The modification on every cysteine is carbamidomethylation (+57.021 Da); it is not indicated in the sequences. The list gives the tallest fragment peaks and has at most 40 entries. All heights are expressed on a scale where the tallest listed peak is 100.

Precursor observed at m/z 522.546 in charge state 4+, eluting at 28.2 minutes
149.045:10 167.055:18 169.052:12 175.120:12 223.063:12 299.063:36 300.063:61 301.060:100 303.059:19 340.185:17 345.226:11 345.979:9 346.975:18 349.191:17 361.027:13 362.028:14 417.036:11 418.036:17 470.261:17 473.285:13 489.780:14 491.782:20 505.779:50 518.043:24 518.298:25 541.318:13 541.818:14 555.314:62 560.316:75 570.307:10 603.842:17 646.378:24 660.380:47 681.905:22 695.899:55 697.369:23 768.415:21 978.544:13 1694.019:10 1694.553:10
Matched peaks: 175.12: y1, 340.19: y6-H2O²⁺, 345.23: y3, 349.19: y6²⁺, 470.26: b7²⁺, 473.29: y4, 489.78: y9²⁺, 505.78: b8²⁺, 518.04: precursor-H2O⁴⁺, 518.30: precursor-H2O⁴⁺ M+1, 555.31: b9²⁺, 560.32: y5, 570.31: b4, 603.84: b10²⁺, 660.38: b11²⁺, 695.90: b12²⁺, 697.37: y6, 768.42: y7, 978.54: y9
Match: RRQEQIQAVPLAHSQAVR, firm, 99%
Mods: none | Calculated mass: 2086.1508 Da | Intensity explained: 53% | Bonds covered: 11 of 17 | Residues whose order the peaks leave open: R1-E4, Q5-Q7, A16-V17

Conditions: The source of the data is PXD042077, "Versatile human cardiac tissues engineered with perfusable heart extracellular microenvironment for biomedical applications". The sample was prepared from Sus scrofa domesticus. Experimental condition: material: decellularized heart extracellular matrix hydrogel. The peptides result from digestion with trypsin. Measured on Q Exactive HF (HCD).